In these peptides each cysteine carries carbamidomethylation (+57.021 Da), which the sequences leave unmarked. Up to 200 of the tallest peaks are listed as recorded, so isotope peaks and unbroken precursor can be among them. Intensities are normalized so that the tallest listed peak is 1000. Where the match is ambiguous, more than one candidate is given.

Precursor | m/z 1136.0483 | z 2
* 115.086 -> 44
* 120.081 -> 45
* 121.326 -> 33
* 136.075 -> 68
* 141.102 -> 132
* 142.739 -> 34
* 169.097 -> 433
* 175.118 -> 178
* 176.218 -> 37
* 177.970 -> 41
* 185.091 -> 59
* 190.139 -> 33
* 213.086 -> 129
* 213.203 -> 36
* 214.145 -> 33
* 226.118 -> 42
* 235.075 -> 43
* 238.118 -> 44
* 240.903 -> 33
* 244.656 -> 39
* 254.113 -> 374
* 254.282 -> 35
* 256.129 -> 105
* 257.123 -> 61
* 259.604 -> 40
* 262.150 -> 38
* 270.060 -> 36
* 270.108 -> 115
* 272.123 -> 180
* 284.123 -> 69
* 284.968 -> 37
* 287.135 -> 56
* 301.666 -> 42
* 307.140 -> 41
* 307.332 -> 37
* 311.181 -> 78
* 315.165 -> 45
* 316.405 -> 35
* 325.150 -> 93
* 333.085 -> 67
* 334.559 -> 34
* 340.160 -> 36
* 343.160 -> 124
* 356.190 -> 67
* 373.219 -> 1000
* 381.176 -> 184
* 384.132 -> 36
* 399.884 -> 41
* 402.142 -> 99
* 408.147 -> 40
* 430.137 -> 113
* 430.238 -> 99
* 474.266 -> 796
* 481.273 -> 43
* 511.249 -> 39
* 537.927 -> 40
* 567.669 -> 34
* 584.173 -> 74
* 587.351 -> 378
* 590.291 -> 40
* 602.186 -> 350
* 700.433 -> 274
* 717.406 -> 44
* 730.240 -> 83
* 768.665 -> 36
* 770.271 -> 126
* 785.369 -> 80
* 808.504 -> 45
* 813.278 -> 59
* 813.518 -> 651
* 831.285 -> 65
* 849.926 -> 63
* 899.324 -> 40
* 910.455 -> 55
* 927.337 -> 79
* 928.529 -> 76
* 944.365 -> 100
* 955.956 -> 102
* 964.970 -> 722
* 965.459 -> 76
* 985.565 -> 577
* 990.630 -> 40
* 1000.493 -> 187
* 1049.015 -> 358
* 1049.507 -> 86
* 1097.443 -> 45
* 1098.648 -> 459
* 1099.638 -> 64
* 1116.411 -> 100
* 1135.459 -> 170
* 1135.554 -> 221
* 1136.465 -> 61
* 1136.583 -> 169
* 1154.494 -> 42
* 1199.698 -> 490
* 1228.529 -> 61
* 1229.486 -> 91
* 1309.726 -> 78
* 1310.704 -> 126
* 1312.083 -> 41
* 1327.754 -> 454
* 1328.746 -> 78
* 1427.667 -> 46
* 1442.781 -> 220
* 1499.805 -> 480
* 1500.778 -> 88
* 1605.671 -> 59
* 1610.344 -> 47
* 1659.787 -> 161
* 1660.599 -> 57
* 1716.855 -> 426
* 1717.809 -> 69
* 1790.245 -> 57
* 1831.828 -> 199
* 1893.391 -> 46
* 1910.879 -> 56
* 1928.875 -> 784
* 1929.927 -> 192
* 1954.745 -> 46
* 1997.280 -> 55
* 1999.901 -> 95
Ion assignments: y1 +R at 175.118; y3 +PT at 373.219; y4 +T at 474.266; y5 +L at 587.351; y6 +L at 700.433; y7 +L at 813.518; y9 +GD at 985.565; y10 +L at 1098.648; y11 +T at 1199.698; y12 +Q at 1327.754; y13 +D at 1442.781; y14 +G at 1499.805; y16 +GC at 1716.855; y18^2 +PD at 964.970; y19^2 +A at 1000.493; y20^2 +P at 1049.015; b3 +SSP at 272.123; b4 +A at 343.160; y3-NH3 at 356.190; y16-H2O^2 at 849.926; y18-H2O^2 at 955.956; b3-H2O at 254.113; b4-H2O at 325.150; a4 at 315.165; internal PA-CO at 141.102; internal PA at 169.097; internal SP at 185.091; internal PD at 213.086; internal SPA-H2O at 238.118; internal SPA at 256.129; internal PDG at 270.108; internal APD at 284.123; internal DGC at 333.085; internal PAPD at 381.176; internal PDGC at 430.137; internal PDGCGD at 602.186; y12 iso1 at 1328.746
Possible sequences:
1. SSPAPDGCGDQTLGDLLLTPTR, probability 99%
Modified residues: only the fixed ones
Formula: C94H155N27O36S
Monoisotopic mass: 2270.0849 Da
Share of listed intensity explained: 63%
Protein: Trifunctional purine biosynthetic protein adenosine-3 (GART, P22102)
Location: 639-660
Organism: Homo sapiens
Residues whose order the peaks leave open: P5-D6, G7-C8, G14-D15, P20-T21

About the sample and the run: Origin (species): Homo sapiens. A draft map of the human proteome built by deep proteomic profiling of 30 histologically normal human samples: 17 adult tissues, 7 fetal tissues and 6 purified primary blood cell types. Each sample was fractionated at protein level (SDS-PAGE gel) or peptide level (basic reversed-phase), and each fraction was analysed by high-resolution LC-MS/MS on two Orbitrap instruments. Recorded for this sample: clinical group: histologically normal; time: adult; material: B cells; extract: basic reversed-phase peptide fractionation; method: basic reversed-phase fractionation, LTQ Orbitrap Elite; fraction: 14. The technique used to fragment the peptides was HCD.